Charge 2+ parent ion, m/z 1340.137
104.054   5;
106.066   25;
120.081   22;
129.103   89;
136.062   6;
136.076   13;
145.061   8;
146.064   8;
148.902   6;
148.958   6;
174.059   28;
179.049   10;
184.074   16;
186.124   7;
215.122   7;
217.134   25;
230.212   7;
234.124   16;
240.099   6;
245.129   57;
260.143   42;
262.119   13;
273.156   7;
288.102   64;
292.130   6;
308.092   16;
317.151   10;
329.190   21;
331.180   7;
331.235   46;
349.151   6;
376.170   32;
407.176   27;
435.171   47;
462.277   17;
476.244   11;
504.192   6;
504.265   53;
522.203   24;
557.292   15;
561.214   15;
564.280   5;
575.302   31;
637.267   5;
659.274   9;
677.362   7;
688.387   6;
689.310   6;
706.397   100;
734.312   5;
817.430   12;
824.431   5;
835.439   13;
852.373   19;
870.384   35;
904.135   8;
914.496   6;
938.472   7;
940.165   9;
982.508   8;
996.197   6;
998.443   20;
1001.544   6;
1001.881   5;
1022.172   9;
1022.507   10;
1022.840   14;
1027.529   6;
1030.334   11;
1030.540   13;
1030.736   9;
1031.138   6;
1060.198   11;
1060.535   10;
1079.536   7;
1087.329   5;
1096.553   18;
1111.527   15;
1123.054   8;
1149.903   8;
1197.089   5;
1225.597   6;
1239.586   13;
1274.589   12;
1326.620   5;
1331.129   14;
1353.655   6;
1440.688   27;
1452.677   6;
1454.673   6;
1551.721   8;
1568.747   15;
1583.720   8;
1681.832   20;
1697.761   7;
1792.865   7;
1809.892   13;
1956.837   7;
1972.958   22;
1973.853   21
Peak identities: 331.235: y3, 462.277: y4, 706.397: y6, 835.439: y7, 982.508: y8, 1096.553: y9, 1225.597: y10, 1353.655: y11, 1440.688: y12, 1568.747: y13, 1681.832: y14, 1809.892: y15, 1972.958: y16, 1079.536: y18^2, 1123.054: y19^2, 174.059: b1, 288.102: b2, 435.171: b3, 522.203: b4, 870.384: b7, 998.443: b8, 1111.527: b9, 1239.586: b10, 1326.620: b11, 1454.673: b12, 1583.720: b13, 1697.761: b14, 1274.589: b21^2, 817.430: y7-H2O, 1551.721: y13-NH3, 1792.865: y15-NH3, 504.192: b4-H2O, 561.214: b5-H2O, 689.310: b6-H2O, 852.373: b7-H2O, 1956.837: b16-NH3, 146.064: a1, 407.176: a3, 1331.129: prec-H2O^2, 145.061: int(SG), 186.124: int(GK), 217.134: int(PF-CO), 234.124: int(NF-CO), 245.129: int(PF), 260.143: int(MK), 262.119: int(NF), 273.156: int(SGK), 292.130: int(YQ), 331.180: int(MKA), 349.151: int(NFS), 376.170: int(PFM), 504.265: int(PFMK), 575.302: int(PFMKA), 104.054: Imm-M, 120.081: Imm-F, 136.076: Imm-Y
Possible sequences:
1. [Acetyl]-MNFSGKYQLQSQENFEPFMKAI: almost certain
Matched intensity: 69%
Backbone bonds with an ion: 18 of 21
Protein match: Fatty acid-binding protein, liver (Fabp1, P12710)
Protein positions: 1-22
Organism: Mus musculus
Measured neutral mass: 2678.259 Da
Order taken from the database: G5-K6, P17-F18, K20-A21

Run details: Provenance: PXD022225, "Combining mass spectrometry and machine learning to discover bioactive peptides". The sample analysed here came from Mus musculus. Take into account that no protease digestion was applied to these peptides. The technique used to fragment the peptides was HCD.